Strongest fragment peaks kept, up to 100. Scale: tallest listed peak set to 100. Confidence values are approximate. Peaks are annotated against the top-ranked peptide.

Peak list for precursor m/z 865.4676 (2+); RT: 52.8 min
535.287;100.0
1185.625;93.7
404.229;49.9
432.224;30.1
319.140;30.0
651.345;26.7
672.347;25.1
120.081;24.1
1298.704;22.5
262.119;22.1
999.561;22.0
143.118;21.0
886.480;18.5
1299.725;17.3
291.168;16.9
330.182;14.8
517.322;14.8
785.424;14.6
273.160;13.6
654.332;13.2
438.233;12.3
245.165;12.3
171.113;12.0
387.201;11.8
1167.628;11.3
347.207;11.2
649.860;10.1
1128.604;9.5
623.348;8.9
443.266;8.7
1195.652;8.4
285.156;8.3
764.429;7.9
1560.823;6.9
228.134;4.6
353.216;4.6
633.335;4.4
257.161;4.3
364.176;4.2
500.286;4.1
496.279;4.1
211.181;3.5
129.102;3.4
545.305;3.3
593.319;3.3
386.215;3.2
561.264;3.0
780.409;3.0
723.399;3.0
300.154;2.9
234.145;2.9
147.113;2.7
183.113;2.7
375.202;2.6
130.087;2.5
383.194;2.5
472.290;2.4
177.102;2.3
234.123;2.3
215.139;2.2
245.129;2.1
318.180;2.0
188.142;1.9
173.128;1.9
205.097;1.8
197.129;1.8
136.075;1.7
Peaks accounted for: 147.11 y1+, 234.15 y2+, 291.17 y3+, 438.23 y4+, 535.29 y5+, 672.35 y6+, 785.42 y7+, 886.48 y8+, 999.56 y9+, 500.29 y9++, 1128.60 y10+, 1185.63 y11+, 593.32 y11++, 1298.70 y12+, 649.86 y12++, 723.40 y13++, 780.41 y15++, 171.11 b2+, 228.13 b3+, 285.16 b4+, 432.22 b5+, 545.31 b6+, 1195.65 b12+, 129.10 y1-H2O+, 130.09 y1-NH3+, 273.16 y3-H2O+, 654.33 y6-H2O+, 1167.63 y11-H2O+, 143.12 a2+, 257.16 a4+, 404.23 a5+, 177.10 internal-GF-CO, 197.13 internal-LT-H2O, 205.10 internal-GF, 215.14 internal-LT, 245.13 internal-PF, 262.12 internal-GGF, 300.15 internal-IGE, 318.18 internal-GFI, 375.20 internal-IGGF, 120.08 F immonium
Match: GIGGFIGELTLHPFGSK
Confidence: 0.99
Monoisotopic mass: 1728.9199 Da
Error: +0.4 ppm
Explained intensity: 74%
Bonds covered: 15 of 16
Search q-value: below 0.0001
Neutral mass: 1728.921 Da
Order taken from the database: G1-I2

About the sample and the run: The sample was digested using trypsin. The instrument was Q Exactive.